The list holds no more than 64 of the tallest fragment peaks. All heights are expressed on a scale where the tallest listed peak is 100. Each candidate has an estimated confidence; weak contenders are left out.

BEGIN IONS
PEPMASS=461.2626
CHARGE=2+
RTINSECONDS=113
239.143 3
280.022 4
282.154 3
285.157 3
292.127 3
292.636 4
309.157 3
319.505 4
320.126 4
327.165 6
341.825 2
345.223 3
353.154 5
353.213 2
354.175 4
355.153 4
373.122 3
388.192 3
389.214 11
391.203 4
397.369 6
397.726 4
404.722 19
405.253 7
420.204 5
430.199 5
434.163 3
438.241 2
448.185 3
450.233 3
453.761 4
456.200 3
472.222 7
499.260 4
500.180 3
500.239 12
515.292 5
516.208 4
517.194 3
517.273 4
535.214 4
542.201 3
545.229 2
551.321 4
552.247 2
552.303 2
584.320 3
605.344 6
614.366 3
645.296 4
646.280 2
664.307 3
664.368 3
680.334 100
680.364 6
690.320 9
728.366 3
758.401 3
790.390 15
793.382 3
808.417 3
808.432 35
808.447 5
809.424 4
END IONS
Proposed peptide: LKYQNQK, probability 95%
Modifications: none
Elemental formula: C41H68N12O12
Calculated mass: 920.5080 Da
Precursor error: +2.9 ppm
Explained intensity: 48%
Bonds covered: 4 of 6
Order not fixed by the main ion series: N5-K7
Explained peaks:
292.13 YQ internal
389.21 y3+
404.72 y6++
405.25 b3+
499.26 y4-H2O+
500.24 y4-NH3+
515.29 b4-H2O+
517.27 y4+
680.33 y5+
808.43 y6+

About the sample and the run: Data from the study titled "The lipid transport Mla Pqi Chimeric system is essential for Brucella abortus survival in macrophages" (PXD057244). Derived from Brucella abortus. Experimental condition: material: cell lysate; extract: Strep-tag affinity pull-down of MpcA (MagStrep XT beads). Peptides were produced with trypsin as the protease. The mass spectrometer used for acquisition was timsTOF Pro.